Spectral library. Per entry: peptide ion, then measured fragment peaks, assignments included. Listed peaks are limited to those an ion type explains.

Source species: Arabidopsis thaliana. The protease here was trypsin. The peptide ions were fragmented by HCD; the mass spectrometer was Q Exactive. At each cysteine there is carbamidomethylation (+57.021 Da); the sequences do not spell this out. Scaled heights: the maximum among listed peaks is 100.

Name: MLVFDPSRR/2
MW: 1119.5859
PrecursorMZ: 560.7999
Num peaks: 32
86.097 37 imm. L/I
104.053 18 imm. M
112.087 9 imm. R-NH3
120.081 57 imm. F
158.093 4 y1-NH3
175.119 58 y1
185.092 3 internal-PS
185.165 6 internal-LV-CO
213.159 5 internal-LV
217.137 67 a2
245.131 52 b2
249.151 3 y4-H2O^2
249.643 7 y4-NH3^2
258.156 100 y4^2
307.158 2 y5-NH3^2
315.671 3 y5^2
341.193 9 internal-PSR
344.199 9 b3
362.171 5 internal-VFD
389.204 4 y6^2
438.738 10 y7^2
495.280 7 y8^2
497.294 5 y4-H2O
498.277 21 y4-NH3
515.304 38 y4
552.290 3 p-NH3^2
613.304 6 y5-NH3
630.329 5 y5
760.369 8 y6-NH3
777.397 7 y6
859.434 6 y7-NH3
876.465 2 y7
Probability correct: 98%